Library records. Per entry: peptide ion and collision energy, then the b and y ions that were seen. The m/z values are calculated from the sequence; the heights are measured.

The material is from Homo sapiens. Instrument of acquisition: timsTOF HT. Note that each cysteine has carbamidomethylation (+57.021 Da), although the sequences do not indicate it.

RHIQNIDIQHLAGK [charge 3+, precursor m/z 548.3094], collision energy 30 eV
263.161 43 y5++
268.159 36 b4++
275.171 46 y3
294.167 22 b2
325.180 46 b5++
381.722 25 b6++
388.255 51 y4
407.251 100 b3
439.236 81 b7++
525.314 51 y5
535.310 66 b4
559.807 36 b9++
628.336 36 b10++
649.353 42 b5
653.373 30 y6
684.878 14 b11++
720.397 26 b12++
743.910 49 y13++
748.908 35 b13++
762.437 29 b6
766.457 49 y7
877.464 24 b7
881.484 32 y8
990.548 24 b8
994.568 25 y9
1108.611 46 y10
1118.607 29 b9

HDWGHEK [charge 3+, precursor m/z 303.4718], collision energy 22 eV
253.093 100 b2
328.661 43 y5++
413.214 88 y3
439.172 19 b3
470.236 27 y4
496.194 38 b4
633.253 19 b5
656.315 24 y5

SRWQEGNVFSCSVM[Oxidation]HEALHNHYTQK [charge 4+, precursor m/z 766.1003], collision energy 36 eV
275.171 41 y2
376.219 22 y3
395.696 20 y6++
429.696 46 b7++
430.220 24 b3
464.225 11 y7++
479.230 39 b8++
539.282 17 y4
552.765 19 b9++
556.286 22 y9++
558.278 19 b4
596.281 28 b10++
676.296 24 b11++
676.341 26 y5
687.321 36 b5
689.337 28 y11++
744.342 38 b6
762.854 38 y12++
790.384 30 y6
812.388 17 y13++
858.385 68 b7
927.443 78 y7
935.920 29 y15++
957.454 100 b8
979.436 15 y16++
1052.970 15 y17++
1104.522 17 b9
1111.564 17 y9
1191.554 23 b10
1240.607 28 y10

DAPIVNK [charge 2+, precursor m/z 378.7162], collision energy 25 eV
261.156 24 y2
360.224 31 y3
473.308 37 y4
496.277 9 b5
570.361 100 y5
641.398 5 y6

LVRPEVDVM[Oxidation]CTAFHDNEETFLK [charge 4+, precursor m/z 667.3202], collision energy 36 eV
213.160 1 b2
260.197 8 y2
298.182 2 b5++
347.716 1 b6++
369.261 13 b3
405.229 10 b7++
407.265 6 y3
440.724 1 y7++
454.764 4 b8++
466.314 2 b4
498.238 2 y8++
508.313 7 y4
528.281 1 b9++
566.767 6 y9++
595.356 27 b5
608.297 1 b10++
637.356 5 y5
640.301 6 y10++
658.820 1 b11++
675.820 5 y11++
694.339 1 b12++
694.425 10 b6
726.344 10 y12++
766.398 2 y6
767.873 1 b13++
806.359 17 y13++
809.452 100 b7
836.403 2 b14++
879.877 14 y14++
880.441 6 y7
893.916 1 b15++
908.520 24 b8
929.411 2 y15++
950.938 1 b16++
986.924 2 y16++
995.468 12 y8
1015.459 1 b17++
1036.459 1 y17++
1055.555 5 b9
1079.980 2 b18++
1100.980 1 y18++
1130.504 1 b19++
1132.527 9 y9
1149.506 2 y19++
1204.038 1 b20++
1215.586 1 b10
1279.595 3 y10
1350.632 2 y11
1451.680 1 y12
1611.711 1 y13

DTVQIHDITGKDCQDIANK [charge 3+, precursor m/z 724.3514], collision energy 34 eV
217.082 74 b2
261.156 100 y2
662.331 71 b12++
681.838 65 y12++
688.362 49 y6
739.351 66 y13++
807.881 93 y14++
809.379 49 b7
848.393 53 y7
863.889 63 b15++
864.423 28 y15++
928.452 35 y16++

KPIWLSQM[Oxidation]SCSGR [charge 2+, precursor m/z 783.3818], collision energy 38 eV
525.318 29 b4
638.402 45 b5
713.271 100 y6
928.361 53 y8
1041.445 40 y9
1227.525 35 y10

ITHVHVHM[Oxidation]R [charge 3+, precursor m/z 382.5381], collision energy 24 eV
215.139 24 b2
348.174 60 y5++
352.198 31 b3
397.708 100 y6++
451.266 51 b4
459.213 32 y3
466.238 37 y7++
516.761 50 y8++
558.282 34 y4
588.325 20 b5
695.341 30 y5
794.409 24 y6

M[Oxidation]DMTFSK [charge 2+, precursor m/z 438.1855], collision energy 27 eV
234.145 100 y2
381.213 97 y3
482.261 97 y4
613.301 85 y5
728.328 67 y6